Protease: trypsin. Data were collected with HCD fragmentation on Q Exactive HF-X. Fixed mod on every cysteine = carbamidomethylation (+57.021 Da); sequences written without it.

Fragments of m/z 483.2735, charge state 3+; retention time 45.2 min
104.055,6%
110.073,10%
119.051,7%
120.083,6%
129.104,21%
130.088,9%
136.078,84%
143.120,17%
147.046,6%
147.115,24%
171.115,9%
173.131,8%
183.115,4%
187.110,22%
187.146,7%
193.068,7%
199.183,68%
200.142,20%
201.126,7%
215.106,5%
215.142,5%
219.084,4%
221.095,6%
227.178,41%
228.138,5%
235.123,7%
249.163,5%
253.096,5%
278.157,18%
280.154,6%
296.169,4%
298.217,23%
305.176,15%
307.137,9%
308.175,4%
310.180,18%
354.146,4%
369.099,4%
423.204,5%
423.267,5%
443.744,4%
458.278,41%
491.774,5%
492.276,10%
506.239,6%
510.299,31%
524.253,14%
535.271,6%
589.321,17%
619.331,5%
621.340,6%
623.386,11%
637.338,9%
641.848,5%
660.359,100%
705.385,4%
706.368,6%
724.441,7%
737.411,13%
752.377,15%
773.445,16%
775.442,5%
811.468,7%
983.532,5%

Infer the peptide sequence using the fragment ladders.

The neutral mass of the precursor (m/z 483.2735, 3+) is 1446.799 Da.

The y-ion series, read from the C-terminus, with a start of 19.018 (water plus a proton):
y1 147.115: +128.097 = K
y2 310.180: +163.065 = Y
y3 423.267: +113.087 = L/I
y4 510.299: +87.032 = S
y5 623.386: +113.087 = L/I
y6 724.441: +101.055 = T
y7 811.468: +87.027 = S
Last y ion to MH+: 636.34 = an open gap

Stepping through the b ions from the N-terminus, beginning from a proton (1.007):
b2 171.115: +170.108 = maybe A + V, or G + L/I; order not shown
b3 308.175: +137.060 = H
b4 423.204: +115.029 = D
b5 524.253: +101.049 = T
b6 637.338: +113.085 = L/I

Combined: <gap 170.108>HDTLSTLSLYK. These steps give only the mass of each gap. I and L are not distinguished.

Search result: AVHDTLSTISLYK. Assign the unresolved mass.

Gap 170.108 -> AV (170.106)
Calculated mass 1446.772 Da; observed 1446.799 Da.

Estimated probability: 99%
Peak identities: [(147.115, "y1"), (310.180, "y2"), (423.267, "y3"), (510.299, "y4"), (623.386, "y5"), (724.441, "y6"), (811.468, "y7"), (171.115, "b2"), (308.175, "b3"), (423.204, "b4"), (524.253, "b5"), (637.338, "b6"), (129.104, "y1-H2O"), (130.088, "y1-NH3"), (506.239, "b5-H2O"), (619.331, "b6-H2O"), (706.368, "b7-H2O"), (143.120, "a2"), (354.146, "int(HDT)"), (110.073, "H immonium"), (136.078, "Y immonium")]